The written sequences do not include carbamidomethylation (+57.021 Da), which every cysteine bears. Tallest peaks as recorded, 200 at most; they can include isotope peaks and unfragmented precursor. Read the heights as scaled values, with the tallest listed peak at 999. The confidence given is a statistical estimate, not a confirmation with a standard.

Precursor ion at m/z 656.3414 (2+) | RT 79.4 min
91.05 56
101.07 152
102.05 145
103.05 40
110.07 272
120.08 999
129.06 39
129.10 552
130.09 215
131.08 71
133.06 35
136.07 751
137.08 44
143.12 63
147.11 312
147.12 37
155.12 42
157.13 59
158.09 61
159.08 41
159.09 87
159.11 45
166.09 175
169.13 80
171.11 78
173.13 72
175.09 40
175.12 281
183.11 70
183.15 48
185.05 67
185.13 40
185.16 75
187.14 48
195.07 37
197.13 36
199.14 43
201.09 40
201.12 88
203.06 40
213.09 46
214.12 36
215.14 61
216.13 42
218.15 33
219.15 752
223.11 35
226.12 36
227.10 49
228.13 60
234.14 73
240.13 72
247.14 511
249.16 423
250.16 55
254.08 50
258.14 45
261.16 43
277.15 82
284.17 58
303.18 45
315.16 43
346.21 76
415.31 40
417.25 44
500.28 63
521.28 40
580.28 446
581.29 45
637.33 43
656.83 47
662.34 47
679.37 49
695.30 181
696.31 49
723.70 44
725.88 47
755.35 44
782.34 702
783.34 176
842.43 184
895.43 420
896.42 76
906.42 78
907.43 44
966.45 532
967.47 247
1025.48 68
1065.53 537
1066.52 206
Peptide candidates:
1) FVVALSDGGYQR - very high
Formula: C59H90N16O18; Calculated monoisotopic mass: 1310.6619 Da; Error: +4.8 ppm; Explained intensity: 61%; Bonds covered: 8 of 11; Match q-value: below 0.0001; Neutral mass: 1310.668 Da
Annotation: 101.07 -> immonium Q, 120.08 -> immonium F, 136.07 -> immonium Y, 137.08 -> immonium Y 13C, 143.12 -> int(VA-28), 157.13 -> int(AL-28), 158.09 -> y1-17, 171.11 -> int(VA), 173.13 -> int(LS-28), 175.12 -> y1, 183.11 -> int(LS-18), 185.05 -> int(SD-18), 185.13 -> int(AL), 199.14 -> int(VV), 201.12 -> int(LS), 203.06 -> int(SD), 219.15 -> a2, 247.14 -> b2, 303.18 -> y2, 346.21 -> b3, 417.25 -> b4, 580.28 -> y5, 581.29 -> y5 13C, 695.30 -> y6, 696.31 -> y6 13C, 782.34 -> y7, 783.34 -> y7 13C, 895.43 -> y8, 896.42 -> y8 13C, 966.45 -> y9, 967.47 -> y9 13C, 1065.53 -> y10

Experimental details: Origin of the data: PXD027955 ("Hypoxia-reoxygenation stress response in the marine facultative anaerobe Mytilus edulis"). The sample was taken from Mytilus edulis. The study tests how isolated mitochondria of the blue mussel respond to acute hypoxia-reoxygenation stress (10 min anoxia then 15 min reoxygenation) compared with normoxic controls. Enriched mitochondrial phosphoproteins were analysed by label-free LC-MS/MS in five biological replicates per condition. Conditions of this sample: material: digestive gland mitochondria; extract: phosphoprotein enrichment; treatment: normoxic control. Proteins were subjected to digestion with trypsin. The instrument was Q Exactive.